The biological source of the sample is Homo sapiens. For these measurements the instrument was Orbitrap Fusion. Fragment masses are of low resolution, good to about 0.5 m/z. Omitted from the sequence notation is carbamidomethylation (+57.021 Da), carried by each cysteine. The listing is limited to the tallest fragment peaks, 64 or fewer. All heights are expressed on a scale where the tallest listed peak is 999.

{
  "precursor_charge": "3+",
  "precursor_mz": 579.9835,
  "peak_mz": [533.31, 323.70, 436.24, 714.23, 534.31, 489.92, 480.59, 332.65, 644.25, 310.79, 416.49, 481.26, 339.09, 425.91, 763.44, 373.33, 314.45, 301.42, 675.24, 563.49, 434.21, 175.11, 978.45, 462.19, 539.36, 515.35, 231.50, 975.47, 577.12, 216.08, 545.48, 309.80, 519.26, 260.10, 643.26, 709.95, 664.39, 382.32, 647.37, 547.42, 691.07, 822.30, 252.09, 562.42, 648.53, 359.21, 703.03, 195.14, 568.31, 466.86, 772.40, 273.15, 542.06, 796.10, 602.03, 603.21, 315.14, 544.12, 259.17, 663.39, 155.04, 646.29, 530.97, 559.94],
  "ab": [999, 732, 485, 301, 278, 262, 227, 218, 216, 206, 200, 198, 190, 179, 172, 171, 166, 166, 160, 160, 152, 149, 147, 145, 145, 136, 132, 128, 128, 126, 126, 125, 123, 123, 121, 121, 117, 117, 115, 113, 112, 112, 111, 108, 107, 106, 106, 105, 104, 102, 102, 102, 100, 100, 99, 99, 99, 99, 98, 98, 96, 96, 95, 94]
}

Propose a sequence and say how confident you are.
R(+10.01)GTHTTVSQVQPPPSK(+8.01) (very high, 99%)

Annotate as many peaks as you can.
155.04 y1 | 323.70 b6-H2O++ | 332.65 b6++ | 339.09 y3 | 382.32 b7++ | 425.91 b8++ | 436.24 y4 | 462.19 b4 | 489.92 b9++ | 533.31 y5 | 534.31 y5 isotope | 539.36 b10++ | 603.21 b11++ | 646.29 b6-H2O | 664.39 b6 | 763.44 b7 | 975.47 y9 | 978.45 b9